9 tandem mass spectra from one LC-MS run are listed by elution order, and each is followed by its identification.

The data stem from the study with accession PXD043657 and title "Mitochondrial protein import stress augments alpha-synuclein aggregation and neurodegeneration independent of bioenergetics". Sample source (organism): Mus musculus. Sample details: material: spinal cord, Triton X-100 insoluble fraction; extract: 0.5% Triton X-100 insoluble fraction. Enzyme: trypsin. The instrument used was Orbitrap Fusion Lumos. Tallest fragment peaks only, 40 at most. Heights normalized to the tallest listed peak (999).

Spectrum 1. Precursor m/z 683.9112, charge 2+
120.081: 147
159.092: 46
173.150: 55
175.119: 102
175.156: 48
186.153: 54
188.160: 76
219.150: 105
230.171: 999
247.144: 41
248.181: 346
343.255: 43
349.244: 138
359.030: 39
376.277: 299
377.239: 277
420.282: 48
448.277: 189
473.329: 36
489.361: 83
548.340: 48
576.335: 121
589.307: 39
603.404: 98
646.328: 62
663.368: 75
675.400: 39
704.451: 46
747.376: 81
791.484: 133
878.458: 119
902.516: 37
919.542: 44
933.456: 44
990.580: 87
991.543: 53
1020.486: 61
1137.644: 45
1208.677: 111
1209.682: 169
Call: [TMT6plex]-FAQSTNLK[TMT6plex] - 99%
Theoretical neutral mass: 1365.8022 Da
Intensity explained: 66%
Precursor neutral mass: 1365.808 Da
Identified fragments: 120.081 [Imm-F]; 230.171 [cleaved tag]; 349.244 [a1]; 376.277 [y1]; 377.239 [b1]; 420.282 [a2]; 448.277 [b2]; 489.361 [y2]; 548.340 [a3]; 576.335 [b3]; 603.404 [y3]; 663.368 [b4]; 675.400 [precursor-17^2]; 704.451 [y4]; 791.484 [y5]; 878.458 [b6]; 902.516 [y6-17]; 919.542 [y6]; 990.580 [y7]; 991.543 [b7]

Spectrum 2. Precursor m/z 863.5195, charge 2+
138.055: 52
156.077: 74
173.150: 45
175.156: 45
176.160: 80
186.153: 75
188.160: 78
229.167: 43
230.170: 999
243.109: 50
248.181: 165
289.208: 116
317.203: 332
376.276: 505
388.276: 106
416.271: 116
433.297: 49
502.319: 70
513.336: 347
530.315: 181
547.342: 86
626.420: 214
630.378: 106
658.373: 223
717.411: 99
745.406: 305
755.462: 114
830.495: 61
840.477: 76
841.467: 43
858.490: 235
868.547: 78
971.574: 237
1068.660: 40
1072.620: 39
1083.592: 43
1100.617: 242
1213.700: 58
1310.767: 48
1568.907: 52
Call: [TMT6plex]-SVNQSLLELHK[TMT6plex] - 99%
Theoretical neutral mass: 1725.0191 Da
Intensity explained: 86%
Source protein: Ferritin heavy chain (Fth1, P09528)
Location: 110-120
Precursor neutral mass: 1725.024 Da
Identified fragments: 230.170 [cleaved tag]; 243.109 [internal NQ]; 289.208 [a1]; 317.203 [b1]; 376.276 [y1]; 388.276 [a2]; 416.271 [b2]; 502.319 [a3]; 513.336 [y2]; 530.315 [b3]; 626.420 [y3]; 630.378 [a4]; 658.373 [b4]; 717.411 [a5]; 745.406 [b5]; 755.462 [y4]; 830.495 [a6]; 840.477 [b6-18]; 841.467 [b6-17]; 858.490 [b6]; 868.547 [y5]; 971.574 [b7]; 1068.660 [y7]; 1072.620 [a8]; 1083.592 [b8-17]; 1100.617 [b8]; 1213.700 [b9]; 1310.767 [y9]

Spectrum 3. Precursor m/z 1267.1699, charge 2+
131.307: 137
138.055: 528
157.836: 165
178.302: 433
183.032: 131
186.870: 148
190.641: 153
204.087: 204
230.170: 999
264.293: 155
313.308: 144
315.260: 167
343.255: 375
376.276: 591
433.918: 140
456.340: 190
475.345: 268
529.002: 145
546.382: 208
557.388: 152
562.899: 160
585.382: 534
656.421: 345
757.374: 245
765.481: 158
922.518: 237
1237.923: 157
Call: [TMT6plex]-LLEAHEEQNVDSYTEAVK[TMT6plex] - 90%
Theoretical neutral mass: 2532.3113 Da
Intensity explained: 56%
Source protein: Alpha-soluble NSF attachment protein (Napa, Q9DB05)
Location: 247-264
Precursor neutral mass: 2532.325 Da
Identified fragments: 230.170 [cleaved tag]; 315.260 [a1]; 343.255 [b1]; 376.276 [y1]; 456.340 [b2]; 475.345 [y2]; 546.382 [y3]; 557.388 [a3]; 585.382 [b3]; 656.421 [b4]; 922.518 [b6]

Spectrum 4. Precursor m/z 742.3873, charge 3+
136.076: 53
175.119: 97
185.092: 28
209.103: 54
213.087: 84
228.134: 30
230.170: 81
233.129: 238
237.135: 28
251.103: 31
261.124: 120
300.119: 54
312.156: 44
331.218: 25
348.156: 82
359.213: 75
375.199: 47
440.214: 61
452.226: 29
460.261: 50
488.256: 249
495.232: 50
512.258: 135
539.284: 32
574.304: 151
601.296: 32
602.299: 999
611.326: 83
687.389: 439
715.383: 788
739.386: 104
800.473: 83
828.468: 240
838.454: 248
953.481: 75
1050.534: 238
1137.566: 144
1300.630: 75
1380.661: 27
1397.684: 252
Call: [TMT6plex]-EENLIPYSPDVQVHAER - 99%
Theoretical neutral mass: 2224.1327 Da
Intensity explained: 99%
Source protein: ER membrane protein complex subunit 1 (Emc1, Q8C7X2)
Location: 896-912
Precursor neutral mass: 2224.140 Da
Identified fragments: 136.076 [Imm-Y]; 175.119 [y1]; 185.092 [internal SP]; 209.103 [internal HA]; 213.087 [internal PD]; 228.134 [internal NL]; 230.170 [cleaved tag]; 233.129 [internal PY-28]; 237.135 [internal VH]; 251.103 [internal YS]; 261.124 [internal PY]; 300.119 [internal SPD]; 312.156 [internal PDV]; 331.218 [a1]; 348.156 [internal PYS]; 359.213 [b1]; 375.199 [y3]; 440.214 [internal PDVQ]; 460.261 [a2]; 488.256 [b2]; 495.232 [y4-17]; 512.258 [y4]; 539.284 [internal PDVQV]; 574.304 [a3]; 602.299 [b3]; 611.326 [y5]; 687.389 [a4]; 715.383 [b4]; 739.386 [y6]; 800.473 [a5]; 828.468 [b5]; 838.454 [y7]; 953.481 [y8]; 1050.534 [y9]; 1137.566 [y10]; 1300.630 [y11]; 1380.661 [y12-17]; 1397.684 [y12]

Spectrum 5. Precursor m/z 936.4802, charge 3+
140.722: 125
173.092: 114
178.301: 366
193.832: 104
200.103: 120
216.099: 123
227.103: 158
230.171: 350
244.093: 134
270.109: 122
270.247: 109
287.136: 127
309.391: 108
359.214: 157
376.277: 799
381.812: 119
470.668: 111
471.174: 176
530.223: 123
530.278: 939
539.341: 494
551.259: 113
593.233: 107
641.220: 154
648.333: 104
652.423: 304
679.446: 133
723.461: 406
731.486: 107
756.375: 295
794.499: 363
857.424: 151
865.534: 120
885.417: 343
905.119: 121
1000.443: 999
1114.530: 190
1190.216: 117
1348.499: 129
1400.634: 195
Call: [TMT6plex]-EGNPEEDITADQTNAQAAALYK[TMT6plex] - 99%
Theoretical neutral mass: 2806.4027 Da
Intensity explained: 73%
Source protein: Macrophage-capping protein (Capg, Q99LB4)
Location: 233-254
Precursor neutral mass: 2806.419 Da
Identified fragments: 173.092 [internal TA]; 200.103 [internal AQ]; 216.099 [internal TN]; 227.103 [internal PE]; 230.171 [cleaved tag]; 244.093 [internal DQ]; 287.136 [internal TNA]; 359.214 [b1]; 376.277 [y1]; 471.174 [internal PEED]; 530.278 [b3]; 539.341 [y2]; 652.423 [y3]; 723.461 [y4]; 756.375 [b5]; 794.499 [y5]; 857.424 [a6]; 865.534 [y6]; 885.417 [b6]; 1000.443 [b7]; 1400.634 [b11]

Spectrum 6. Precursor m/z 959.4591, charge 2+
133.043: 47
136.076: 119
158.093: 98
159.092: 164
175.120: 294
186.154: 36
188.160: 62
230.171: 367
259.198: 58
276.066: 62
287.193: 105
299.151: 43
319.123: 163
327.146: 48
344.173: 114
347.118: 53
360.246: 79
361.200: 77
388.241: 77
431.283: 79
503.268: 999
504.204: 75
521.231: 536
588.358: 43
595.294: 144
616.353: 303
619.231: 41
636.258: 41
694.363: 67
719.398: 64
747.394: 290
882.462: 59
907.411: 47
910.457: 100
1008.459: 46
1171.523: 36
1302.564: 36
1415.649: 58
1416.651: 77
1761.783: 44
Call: [TMT6plex]-GTDIMYTGTLDC[Carbamidomethyl]WR - 99%
Theoretical neutral mass: 1916.8964 Da
Intensity explained: 90%
Source protein: ADP/ATP translocase 2 (Slc25a5, P51881)
Location: 246-259
Precursor neutral mass: 1916.904 Da
Identified fragments: 133.043 [Imm-C(cam)]; 136.076 [Imm-Y]; 158.093 [y1-17]; 159.092 [Imm-W]; 175.120 [y1]; 230.171 [cleaved tag]; 259.198 [a1]; 276.066 [internal DC[Carbamidomethyl]]; 287.193 [b1]; 319.123 [internal C[Carbamidomethyl]W-28]; 344.173 [y2-17]; 347.118 [internal C[Carbamidomethyl]W]; 360.246 [a2]; 361.200 [y2]; 388.241 [b2]; 503.268 [b3]; 504.204 [y3-17]; 521.231 [y3]; 588.358 [a4]; 616.353 [b4]; 619.231 [y4-17]; 636.258 [y4]; 719.398 [a5]; 747.394 [b5]; 882.462 [a6]; 907.411 [y7]; 910.457 [b6]; 1008.459 [y8]; 1171.523 [y9]; 1302.564 [y10]; 1415.649 [y11]; 1416.651 [y11 M+1]

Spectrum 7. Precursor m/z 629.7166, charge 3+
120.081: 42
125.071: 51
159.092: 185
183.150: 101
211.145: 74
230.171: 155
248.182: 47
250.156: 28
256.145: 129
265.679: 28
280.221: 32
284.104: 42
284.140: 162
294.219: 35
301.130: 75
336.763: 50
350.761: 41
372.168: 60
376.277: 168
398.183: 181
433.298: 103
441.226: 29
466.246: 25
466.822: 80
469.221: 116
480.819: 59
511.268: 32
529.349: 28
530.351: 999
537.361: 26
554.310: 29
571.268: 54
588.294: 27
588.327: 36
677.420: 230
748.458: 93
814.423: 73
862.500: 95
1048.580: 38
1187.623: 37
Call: [TMT6plex]-K[TMT6plex]LPYLPELGWGR - 90%
Theoretical neutral mass: 1886.1184 Da
Intensity explained: 17%
Source protein: Chloride channel protein 2 (Clcn2, Q9R0A1)
Location: 569-580
Precursor neutral mass: 1886.128 Da
Identified fragments: 159.092 [Imm-W]; 230.171 [cleaved tag]; 294.219 [b1^2]; 350.761 [b2^2]; 480.819 [b4^2]; 537.361 [b5^2]; 588.327 [y5]; 814.423 [y7]; 1187.623 [y10]

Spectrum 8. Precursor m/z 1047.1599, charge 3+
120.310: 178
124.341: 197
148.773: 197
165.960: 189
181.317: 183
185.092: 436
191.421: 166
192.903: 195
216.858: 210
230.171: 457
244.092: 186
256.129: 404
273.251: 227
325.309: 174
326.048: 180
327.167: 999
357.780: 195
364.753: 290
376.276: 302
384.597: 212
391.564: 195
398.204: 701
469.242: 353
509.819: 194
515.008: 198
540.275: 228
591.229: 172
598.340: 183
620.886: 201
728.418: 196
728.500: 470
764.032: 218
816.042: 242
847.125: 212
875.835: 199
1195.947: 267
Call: [Acetyl]-AAAAAAAAAAGDSDSWDADTFSMEDPVRK[TMT6plex] - 90%
Theoretical neutral mass: 3138.4403 Da
Intensity explained: 49%
Precursor neutral mass: 3138.458 Da
Identified fragments: 185.092 [b2]; 230.171 [cleaved tag]; 244.092 [internal AGD]; 256.129 [b3]; 327.167 [b4]; 364.753 [y4^2]; 376.276 [y1]; 398.204 [b5]; 469.242 [b6]; 540.275 [b7]; 728.500 [y4]

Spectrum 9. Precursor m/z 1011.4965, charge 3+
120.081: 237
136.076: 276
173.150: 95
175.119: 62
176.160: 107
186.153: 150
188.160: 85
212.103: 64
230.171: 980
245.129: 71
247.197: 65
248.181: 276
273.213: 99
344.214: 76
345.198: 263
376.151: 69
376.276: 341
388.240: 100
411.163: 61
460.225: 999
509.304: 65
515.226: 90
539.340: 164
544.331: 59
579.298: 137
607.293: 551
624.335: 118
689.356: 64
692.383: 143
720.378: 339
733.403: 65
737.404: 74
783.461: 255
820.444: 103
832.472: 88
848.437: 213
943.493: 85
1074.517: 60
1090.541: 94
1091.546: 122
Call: [TMT6plex]-DDFLQQNGYTPYDRFC[Carbamidomethyl]PFYK[TMT6plex] - 99%
Theoretical neutral mass: 3031.4580 Da
Intensity explained: 74%
Source protein: V-type proton ATPase catalytic subunit A (Atp6v1a, P50516)
Location: 517-536
Precursor neutral mass: 3031.468 Da
Identified fragments: 120.081 [Imm-F]; 136.076 [Imm-Y]; 230.171 [cleaved tag]; 245.129 [internal PF]; 345.198 [b1]; 376.151 [internal PYD]; 376.276 [y1]; 460.225 [b2]; 539.340 [y2]; 579.298 [a3]; 607.293 [b3]; 692.383 [a4]; 720.378 [b4]; 783.461 [y4]; 820.444 [a5]; 848.437 [b5]; 943.493 [y5]; 1090.541 [b7]; 1091.546 [b7 M+1]